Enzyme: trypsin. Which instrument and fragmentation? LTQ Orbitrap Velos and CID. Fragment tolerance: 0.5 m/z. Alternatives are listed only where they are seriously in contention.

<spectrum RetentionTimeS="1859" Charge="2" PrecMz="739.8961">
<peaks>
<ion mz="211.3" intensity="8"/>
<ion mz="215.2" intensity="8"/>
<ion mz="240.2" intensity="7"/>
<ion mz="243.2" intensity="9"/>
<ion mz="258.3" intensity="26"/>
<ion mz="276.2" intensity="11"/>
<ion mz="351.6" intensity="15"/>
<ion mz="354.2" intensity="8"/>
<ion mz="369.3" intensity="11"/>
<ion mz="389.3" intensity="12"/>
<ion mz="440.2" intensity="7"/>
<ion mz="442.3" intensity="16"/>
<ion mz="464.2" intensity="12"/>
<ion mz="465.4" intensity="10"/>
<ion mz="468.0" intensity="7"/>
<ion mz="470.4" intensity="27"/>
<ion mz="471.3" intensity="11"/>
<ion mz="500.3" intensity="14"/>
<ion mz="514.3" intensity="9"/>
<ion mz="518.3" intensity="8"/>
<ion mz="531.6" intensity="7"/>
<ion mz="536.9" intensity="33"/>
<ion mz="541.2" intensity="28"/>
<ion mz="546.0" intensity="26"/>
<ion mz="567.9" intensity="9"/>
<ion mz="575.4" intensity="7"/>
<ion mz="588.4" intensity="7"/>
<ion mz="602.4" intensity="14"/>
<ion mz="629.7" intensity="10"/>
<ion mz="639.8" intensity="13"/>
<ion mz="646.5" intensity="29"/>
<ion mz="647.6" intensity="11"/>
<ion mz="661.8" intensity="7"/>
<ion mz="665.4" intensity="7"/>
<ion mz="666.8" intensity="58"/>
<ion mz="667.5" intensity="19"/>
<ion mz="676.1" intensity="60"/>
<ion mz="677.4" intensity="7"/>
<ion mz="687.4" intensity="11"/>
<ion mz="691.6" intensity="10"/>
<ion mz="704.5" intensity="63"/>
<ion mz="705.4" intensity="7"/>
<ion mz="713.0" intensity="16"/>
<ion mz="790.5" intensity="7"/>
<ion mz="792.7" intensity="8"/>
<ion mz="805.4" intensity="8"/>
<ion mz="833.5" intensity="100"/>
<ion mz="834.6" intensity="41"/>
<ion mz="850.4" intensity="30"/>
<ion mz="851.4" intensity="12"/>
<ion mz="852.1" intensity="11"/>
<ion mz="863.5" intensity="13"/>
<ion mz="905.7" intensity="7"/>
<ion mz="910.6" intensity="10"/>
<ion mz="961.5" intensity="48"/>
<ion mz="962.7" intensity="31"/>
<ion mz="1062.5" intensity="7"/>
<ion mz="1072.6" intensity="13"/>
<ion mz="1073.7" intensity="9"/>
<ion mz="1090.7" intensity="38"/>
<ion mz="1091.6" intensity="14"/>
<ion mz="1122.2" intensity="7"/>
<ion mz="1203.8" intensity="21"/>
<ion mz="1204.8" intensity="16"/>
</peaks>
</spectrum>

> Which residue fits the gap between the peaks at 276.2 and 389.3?
Gap 113.1: leucine or isoleucine (L/I), residue mass 113.1.

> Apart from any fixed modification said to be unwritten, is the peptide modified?
The answer is no.

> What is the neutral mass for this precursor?
Computed: 1477.778 Da. Method: (m/z − 1.00728) × 2.

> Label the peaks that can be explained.
276.2  y2 +EK
389.3  y3 +L
518.3  y4 +E
646.5  y5 +K
470.4  b4
541.2  b5 +A
833.5  b7 +YE
961.5  b8 +K
1090.7  b9 +E
546.0  b9^2+
1203.8  b10 +L
258.3  y2-H2O
500.3  y4-H2O
211.3  b2-NH3
687.4  b6-NH3
1072.6  b9-H2O
442.3  a4
805.4  a7
1062.5  a9
704.5  b6 or y11^2+
471.3  b4 isotope
647.6  y5 isotope
834.6  b7 isotope
962.7  b8 isotope
1091.6  b9 isotope
1204.8  b10 isotope

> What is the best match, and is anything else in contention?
{"ARIEAYEKELEK": "confident"}

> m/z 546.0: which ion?
The annotation at m/z 546.0 is b9^2+, which stands for the first 9 residues (ARIEAYEKE), charge 2+.

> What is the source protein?
ATP synthase peripheral stalk subunit d, mitochondrial (ATP5PD, A0A8D0MU98), residues 120 to 131; the same sequence is also encoded elsewhere (other genes: 1).

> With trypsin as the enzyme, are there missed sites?
2 (after R2 and K8).